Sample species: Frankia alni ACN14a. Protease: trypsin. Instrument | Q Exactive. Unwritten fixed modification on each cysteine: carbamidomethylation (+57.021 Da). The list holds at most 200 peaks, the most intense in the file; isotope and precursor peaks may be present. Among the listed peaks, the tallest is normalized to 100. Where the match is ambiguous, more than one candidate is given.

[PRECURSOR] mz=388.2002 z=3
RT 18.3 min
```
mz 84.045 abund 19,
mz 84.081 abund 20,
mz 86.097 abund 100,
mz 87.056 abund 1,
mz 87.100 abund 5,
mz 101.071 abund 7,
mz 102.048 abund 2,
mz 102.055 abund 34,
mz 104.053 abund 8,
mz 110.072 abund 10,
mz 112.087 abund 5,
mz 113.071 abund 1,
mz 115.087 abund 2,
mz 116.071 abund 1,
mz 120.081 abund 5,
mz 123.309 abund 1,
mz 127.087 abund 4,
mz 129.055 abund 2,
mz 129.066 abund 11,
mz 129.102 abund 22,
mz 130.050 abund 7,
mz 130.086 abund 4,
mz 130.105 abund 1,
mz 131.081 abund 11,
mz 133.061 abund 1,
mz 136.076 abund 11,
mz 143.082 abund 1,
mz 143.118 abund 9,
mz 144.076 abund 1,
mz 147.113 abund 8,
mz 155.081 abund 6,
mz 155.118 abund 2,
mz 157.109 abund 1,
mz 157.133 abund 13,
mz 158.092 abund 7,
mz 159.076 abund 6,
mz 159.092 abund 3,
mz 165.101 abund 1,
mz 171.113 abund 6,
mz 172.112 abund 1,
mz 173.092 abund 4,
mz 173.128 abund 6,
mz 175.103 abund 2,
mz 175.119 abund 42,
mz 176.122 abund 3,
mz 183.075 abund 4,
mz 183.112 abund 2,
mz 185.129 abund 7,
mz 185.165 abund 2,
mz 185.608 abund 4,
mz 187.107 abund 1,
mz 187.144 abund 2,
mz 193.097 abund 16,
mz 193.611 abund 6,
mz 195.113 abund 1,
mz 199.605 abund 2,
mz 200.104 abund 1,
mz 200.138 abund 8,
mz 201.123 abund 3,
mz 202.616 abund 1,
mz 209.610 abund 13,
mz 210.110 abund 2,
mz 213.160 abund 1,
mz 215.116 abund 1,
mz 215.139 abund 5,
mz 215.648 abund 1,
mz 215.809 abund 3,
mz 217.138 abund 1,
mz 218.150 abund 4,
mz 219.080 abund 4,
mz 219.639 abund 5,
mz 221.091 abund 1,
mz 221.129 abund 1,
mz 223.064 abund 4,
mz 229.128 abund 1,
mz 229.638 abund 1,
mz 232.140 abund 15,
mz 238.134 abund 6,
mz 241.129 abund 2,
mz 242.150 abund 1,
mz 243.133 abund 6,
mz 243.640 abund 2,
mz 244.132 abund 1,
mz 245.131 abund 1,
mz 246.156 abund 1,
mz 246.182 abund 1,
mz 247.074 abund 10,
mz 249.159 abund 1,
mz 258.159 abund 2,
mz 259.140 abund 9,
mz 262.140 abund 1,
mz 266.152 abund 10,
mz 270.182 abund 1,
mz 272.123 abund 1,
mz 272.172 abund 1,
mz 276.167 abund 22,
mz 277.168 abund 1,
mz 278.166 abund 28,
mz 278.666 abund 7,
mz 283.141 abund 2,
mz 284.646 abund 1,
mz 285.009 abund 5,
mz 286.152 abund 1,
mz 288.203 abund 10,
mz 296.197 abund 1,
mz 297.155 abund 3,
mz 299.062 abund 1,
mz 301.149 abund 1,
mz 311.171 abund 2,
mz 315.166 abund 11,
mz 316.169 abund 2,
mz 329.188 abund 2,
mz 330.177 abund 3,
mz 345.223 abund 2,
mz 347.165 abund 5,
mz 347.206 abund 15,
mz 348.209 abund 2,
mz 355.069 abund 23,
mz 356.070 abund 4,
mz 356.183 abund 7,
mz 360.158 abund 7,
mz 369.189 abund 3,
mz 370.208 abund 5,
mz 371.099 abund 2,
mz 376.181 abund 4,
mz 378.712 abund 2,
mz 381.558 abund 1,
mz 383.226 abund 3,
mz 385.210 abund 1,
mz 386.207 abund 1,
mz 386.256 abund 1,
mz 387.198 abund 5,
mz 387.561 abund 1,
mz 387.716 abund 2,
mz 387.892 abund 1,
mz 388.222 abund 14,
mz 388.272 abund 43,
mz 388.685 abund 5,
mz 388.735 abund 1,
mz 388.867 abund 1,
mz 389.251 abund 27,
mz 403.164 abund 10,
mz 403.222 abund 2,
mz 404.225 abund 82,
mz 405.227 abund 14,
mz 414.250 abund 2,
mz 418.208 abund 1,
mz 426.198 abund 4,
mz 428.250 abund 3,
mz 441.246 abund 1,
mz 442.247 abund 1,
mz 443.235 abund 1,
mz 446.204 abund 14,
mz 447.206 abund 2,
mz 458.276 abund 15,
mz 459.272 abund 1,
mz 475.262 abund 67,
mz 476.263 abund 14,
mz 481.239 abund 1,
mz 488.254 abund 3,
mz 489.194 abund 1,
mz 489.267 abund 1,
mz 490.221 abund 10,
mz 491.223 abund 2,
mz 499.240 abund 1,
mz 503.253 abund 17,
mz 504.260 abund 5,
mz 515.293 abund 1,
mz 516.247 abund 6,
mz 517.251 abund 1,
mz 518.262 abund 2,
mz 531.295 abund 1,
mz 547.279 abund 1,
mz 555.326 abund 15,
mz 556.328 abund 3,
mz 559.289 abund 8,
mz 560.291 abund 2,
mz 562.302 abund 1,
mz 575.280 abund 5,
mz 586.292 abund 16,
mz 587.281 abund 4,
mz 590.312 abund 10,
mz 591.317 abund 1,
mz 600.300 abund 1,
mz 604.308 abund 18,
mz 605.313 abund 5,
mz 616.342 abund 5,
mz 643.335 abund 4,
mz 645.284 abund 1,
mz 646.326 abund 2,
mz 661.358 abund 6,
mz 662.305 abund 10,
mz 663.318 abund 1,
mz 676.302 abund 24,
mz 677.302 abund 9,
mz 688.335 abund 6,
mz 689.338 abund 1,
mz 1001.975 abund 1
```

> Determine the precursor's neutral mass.
1161.579 Da, where the mass equals 3 times (m/z − 1.00728).

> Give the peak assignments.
{"175.119": "y1", "276.167": "y2", "347.206": "y3", "404.225": "y4", "202.616": "y4 2+", "475.262": "y5", "238.134": "y5 2+", "604.308": "y6", "200.138": "b2", "315.166": "b3", "446.204": "b4", "559.289": "b5", "688.335": "b6", "157.109": "y1-H2O", "158.092": "y1-NH3", "258.159": "y2-H2O", "259.140": "y2-NH3", "329.188": "y3-H2O", "330.177": "y3-NH3", "165.101": "y3-H2O 2+", "386.207": "y4-H2O", "193.611": "y4-H2O 2+", "229.128": "y5-H2O 2+", "586.292": "y6-H2O", "587.281": "y6-NH3", "183.112": "b2-NH3", "297.155": "b3-H2O", "531.295": "a5", "101.071": "AG-CO internal", "129.066": "AG internal", "155.081": "AT-H2O internal", "173.092": "AT internal", "200.104": "AGA internal", "215.139": "LE-CO internal", "217.138": "ML-CO internal", "219.080": "DM-CO internal", "243.133": "LE internal", "245.131": "ML internal", "247.074": "DM internal", "301.149": "AGAT internal", "360.158": "DML internal", "488.254": "KDML internal", "84.045": "immonium E-H2O", "84.081": "immonium K-NH3", "86.097": "immonium L/I", "102.055": "immonium E", "104.053": "immonium M", "112.087": "immonium R-NH3", "87.100": "immonium L/I isotope", "176.122": "y1 isotope", "277.168": "y2 isotope", "316.169": "b3 isotope", "348.209": "y3 isotope", "405.227": "y4 isotope", "447.206": "b4 isotope", "476.263": "y5 isotope", "560.291": "b5 isotope", "605.313": "y6 isotope", "689.338": "b6 isotope"}

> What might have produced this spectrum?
{"AKDMLEAGATR": 0.99}

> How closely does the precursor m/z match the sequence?
From the calculated m/z, 388.2010, an error of -2.1 ppm follows.